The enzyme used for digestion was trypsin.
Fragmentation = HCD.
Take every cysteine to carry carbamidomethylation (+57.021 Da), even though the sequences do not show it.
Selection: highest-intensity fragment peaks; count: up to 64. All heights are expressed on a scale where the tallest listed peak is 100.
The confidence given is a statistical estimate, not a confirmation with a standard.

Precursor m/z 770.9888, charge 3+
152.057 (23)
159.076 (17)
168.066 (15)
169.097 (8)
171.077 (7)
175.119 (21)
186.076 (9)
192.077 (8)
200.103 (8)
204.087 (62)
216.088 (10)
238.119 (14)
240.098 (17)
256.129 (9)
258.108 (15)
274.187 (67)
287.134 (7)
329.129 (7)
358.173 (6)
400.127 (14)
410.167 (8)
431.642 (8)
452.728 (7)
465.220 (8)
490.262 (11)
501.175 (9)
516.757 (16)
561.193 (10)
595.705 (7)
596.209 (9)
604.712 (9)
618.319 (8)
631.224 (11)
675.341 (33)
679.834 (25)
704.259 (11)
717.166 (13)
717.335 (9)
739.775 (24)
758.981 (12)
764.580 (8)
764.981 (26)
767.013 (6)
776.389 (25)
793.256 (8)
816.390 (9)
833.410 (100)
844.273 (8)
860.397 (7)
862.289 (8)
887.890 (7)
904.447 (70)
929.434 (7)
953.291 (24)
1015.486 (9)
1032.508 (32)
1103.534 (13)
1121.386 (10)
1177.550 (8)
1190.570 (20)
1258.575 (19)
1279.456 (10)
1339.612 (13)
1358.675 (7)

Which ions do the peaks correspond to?
y1 at 175.119 | y2 at 274.187 | y4 at 490.262 | y5 at 618.319 | y6 at 675.341 | y7 at 776.389 | y8 at 833.410 | y9 at 904.447 | y9^2+ at 452.728 | y10 at 1032.508 | y10^2+ at 516.757 | y11 at 1103.534 | y12 at 1190.570 | y14 at 1358.675 | y14^2+ at 679.834 | b2 at 258.108 | b7 at 793.256 | b8 at 953.291 | b10 at 1121.386 | b12 at 1279.456 | y8-NH3 at 816.390 | y10-NH3 at 1015.486 | y18-H2O^2+ at 887.890 | b2-H2O at 240.098 | b3-H2O at 400.127 | b4-H2O at 501.175 | parent-H2O^3+ at 764.981 | internal TG at 159.076 | internal PA at 169.097 | internal AQ at 200.103 | internal PAS-H2O at 238.119 | internal PAS at 256.129 | internal SAQ at 287.134 | internal CPA at 329.129 | internal ASAQ at 358.173

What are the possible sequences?
EQCTGGCCPASAQAGTGQTDVR (0.99)